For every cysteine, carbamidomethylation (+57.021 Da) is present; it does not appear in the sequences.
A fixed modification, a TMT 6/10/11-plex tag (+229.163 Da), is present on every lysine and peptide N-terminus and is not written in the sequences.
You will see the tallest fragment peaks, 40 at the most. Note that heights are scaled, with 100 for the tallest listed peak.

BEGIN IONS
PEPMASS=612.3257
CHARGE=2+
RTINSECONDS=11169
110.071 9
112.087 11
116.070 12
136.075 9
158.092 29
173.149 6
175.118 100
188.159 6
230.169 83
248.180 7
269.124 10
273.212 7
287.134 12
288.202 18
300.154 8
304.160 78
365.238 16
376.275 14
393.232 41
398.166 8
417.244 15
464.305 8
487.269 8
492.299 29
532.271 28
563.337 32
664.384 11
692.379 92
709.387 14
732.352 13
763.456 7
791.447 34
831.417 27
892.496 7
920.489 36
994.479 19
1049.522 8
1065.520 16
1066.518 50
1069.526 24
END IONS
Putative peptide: YVAEVEER
Est. probability: 99%
Chemical formula: C51[13C]4H87N12[15N]O18
Calculated monoisotopic mass: 1222.6397 Da
Error: -2.3 ppm
Explained intensity: 75%
Bond coverage: 7 of 7
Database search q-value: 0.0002
Residues whose order the peaks leave open: none
Peaks accounted for: 112.087: imm R-17; 136.075: imm Y; 158.092: y1-17; 175.118: y1; 230.169: cleaved tag; 287.134: y2-17; 300.154: internal-VAE; 304.160: y2; 365.238: a1; 393.232: b1; 464.305: a2; 492.299: b2; 532.271: y4; 563.337: b3; 664.384: a4; 692.379: b4; 732.352: y6; 763.456: a5; 791.447: b5; 831.417: y7; 892.496: a6; 920.489: b6; 1049.522: b7

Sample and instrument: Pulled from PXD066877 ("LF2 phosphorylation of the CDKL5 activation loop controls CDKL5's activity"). Sample origin: Chlamydomonas reinhardtii. Recorded for this sample: method: TMT 6-plex, Q Exactive Plus. Enzymatic digestion was performed using trypsin. Precursor fragmentation: HCD.